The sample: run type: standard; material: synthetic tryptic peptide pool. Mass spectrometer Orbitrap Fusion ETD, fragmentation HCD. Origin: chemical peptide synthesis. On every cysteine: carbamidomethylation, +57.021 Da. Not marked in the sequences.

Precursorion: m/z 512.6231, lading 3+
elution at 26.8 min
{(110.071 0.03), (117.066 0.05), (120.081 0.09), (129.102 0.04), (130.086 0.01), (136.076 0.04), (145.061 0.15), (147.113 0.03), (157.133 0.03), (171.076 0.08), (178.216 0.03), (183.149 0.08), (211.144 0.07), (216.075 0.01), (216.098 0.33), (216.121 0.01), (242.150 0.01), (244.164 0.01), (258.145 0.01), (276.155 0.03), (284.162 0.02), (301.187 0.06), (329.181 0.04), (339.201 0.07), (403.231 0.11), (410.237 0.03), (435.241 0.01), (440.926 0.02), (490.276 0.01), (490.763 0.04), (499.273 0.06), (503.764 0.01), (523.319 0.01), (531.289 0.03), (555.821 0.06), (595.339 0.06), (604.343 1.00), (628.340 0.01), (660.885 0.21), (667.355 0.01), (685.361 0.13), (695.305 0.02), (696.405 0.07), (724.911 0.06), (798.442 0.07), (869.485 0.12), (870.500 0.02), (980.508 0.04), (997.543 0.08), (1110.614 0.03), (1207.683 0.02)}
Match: SGALPLQALGSHKEK
Probability: 99%
Calculated monoisotopic mass: 1534.8467 Da
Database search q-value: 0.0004
Neutral mass: 1534.847 Da
Peak annotations: 110.071 immonium H | 117.066 a2 | 129.102 y1-H2O | 130.086 y1-NH3 | 145.061 b2 | 147.113 y1 | 183.149 int(LP-CO) | 211.144 int(LP) | 216.098 b3 | 242.150 int(LQ) | 258.145 y2-H2O | 276.155 y2 | 301.187 a4 | 329.181 b4 | 339.201 int(PLQ) | 410.237 int(PLQA) | 435.241 y8²⁺ | 440.926 y12³⁺ | 490.276 y9-H2O²⁺ | 490.763 y9-NH3²⁺ | 499.273 y9²⁺ | 523.319 int(PLQAL) | 555.821 y10²⁺ | 595.339 y11-H2O²⁺ | 604.343 y11²⁺ | 628.340 y5 | 660.885 y12²⁺ | 685.361 y6 | 696.405 y13²⁺ | 724.911 y14²⁺ | 798.442 y7 | 869.485 y8 | 870.500 y8 M+1 | 980.508 y9-NH3 | 997.543 y9 | 1110.614 y10 | 1207.683 y11